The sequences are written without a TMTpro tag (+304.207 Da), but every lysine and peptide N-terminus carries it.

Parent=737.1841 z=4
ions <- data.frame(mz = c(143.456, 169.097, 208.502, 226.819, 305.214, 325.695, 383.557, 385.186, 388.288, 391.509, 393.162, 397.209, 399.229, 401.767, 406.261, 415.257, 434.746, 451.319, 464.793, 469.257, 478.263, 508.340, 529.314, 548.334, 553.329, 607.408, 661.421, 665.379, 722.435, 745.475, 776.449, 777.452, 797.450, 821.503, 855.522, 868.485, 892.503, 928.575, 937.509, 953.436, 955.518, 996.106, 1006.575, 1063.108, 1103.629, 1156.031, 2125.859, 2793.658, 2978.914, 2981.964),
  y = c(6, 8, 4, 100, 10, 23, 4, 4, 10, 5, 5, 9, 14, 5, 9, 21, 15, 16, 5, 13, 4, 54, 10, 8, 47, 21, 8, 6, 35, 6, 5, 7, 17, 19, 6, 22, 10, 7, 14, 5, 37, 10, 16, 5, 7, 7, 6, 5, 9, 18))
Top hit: TFPFASPALDKVEIVN(deam)VGK [fairly high] / TFPFASPALDKVELVN(deam)VGK [very low]
I/L variants: identical fragment masses.
Modified residues: deamidation on N16 | Mass error: -0.8 ppm | Explained intensity: 54% | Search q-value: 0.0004 | Source protein: Large ribosomal subunit protein bL19 (rplS, Q6ML99) | Observed mass: 2944.707 Da | Residues the ladder does not order: P3-F4, P7-L9, D10-E13
Peak annotations under the best match: 169.097 internal PA; 305.214 whole tag; 397.209 internal PALD; 406.261 b(1); 451.319 y(1); 508.340 y(2); 548.334 internal DK; 553.329 b(2); 607.408 y(3); 661.421 internal LDK; 722.435 y(4); 776.449 internal DKVE; 797.450 b(4); 821.503 y(5); 855.522 y(10)++; 868.485 b(5); 928.575 internal PALDKV; 937.509 b(6)-H2O; 955.518 b(6); 996.106 y(13)++; 1006.575 b(13)++; 1063.108 b(14)++; 1103.629 b(15)-H2O++

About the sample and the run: The proteins underwent trypsin digestion. Run on Orbitrap Fusion Lumos.